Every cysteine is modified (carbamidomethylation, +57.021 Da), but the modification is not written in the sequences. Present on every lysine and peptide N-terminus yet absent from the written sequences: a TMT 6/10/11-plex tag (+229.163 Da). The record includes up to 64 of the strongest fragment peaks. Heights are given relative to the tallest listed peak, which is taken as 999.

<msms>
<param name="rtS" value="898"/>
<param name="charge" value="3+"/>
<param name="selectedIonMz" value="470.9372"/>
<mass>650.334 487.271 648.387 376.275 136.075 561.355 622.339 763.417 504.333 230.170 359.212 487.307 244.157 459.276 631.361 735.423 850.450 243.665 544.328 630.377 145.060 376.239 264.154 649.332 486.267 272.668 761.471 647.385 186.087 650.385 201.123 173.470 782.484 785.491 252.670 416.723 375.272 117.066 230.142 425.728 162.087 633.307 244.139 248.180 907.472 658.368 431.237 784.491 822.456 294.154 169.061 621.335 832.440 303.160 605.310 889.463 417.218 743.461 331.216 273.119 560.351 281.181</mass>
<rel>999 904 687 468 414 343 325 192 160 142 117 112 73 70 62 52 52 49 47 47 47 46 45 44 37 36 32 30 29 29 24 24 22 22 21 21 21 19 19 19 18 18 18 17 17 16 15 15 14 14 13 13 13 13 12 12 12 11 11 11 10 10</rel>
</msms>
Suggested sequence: EQYLSGQK
P(correct): 99%
PTMs: only the fixed ones
Molecular formula: C57[13C]8H105N13[15N]2O19
Mass error: -1.6 ppm
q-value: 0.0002
Protein: Large ribosomal subunit protein uL15 (CTHT_0067510, G0SGT6)
Organism: Chaetomium thermophilum
Order not fixed by the main ion series: none
Fragment assignments: internal SG-CO (117.066), immonium Y (136.075), internal SG (145.060), internal GQ (186.087), internal LS (201.123), tag ion (230.170), y2-NH3²⁺ (244.157), y2²⁺ (252.670), y3-NH3²⁺ (272.668), internal SGQ (273.119), y3²⁺ (281.181), a1 (331.216), b1 (359.212), y1 (376.275), a2 (459.276), b2 (487.271), y2-NH3 (487.307), y2 (504.333), y3-NH3 (544.328), y3 (561.355), a3 (622.339), y4-H2O (630.377), y4-NH3 (631.361), b3-NH3 (633.307), y4 (648.387), b3 (650.334), a4 (735.423), y5-H2O (743.461), y5 (761.471), b4 (763.417), a5 (822.456), b5-H2O (832.440), b5 (850.450), b6-H2O (889.463), b6 (907.472)

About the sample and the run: Taxon: Thermochaetoides thermophila. Sample details: strain: CGMCC 3.17990; material: mycelium; medium: CCM medium; time: 3 days growth; temperature: 30, 50 and 55 °C mixed in one TMT set; fraction: 3. Protein digestion was performed with trypsin. The spectra come from Q Exactive Plus, and fragmentation was by HCD.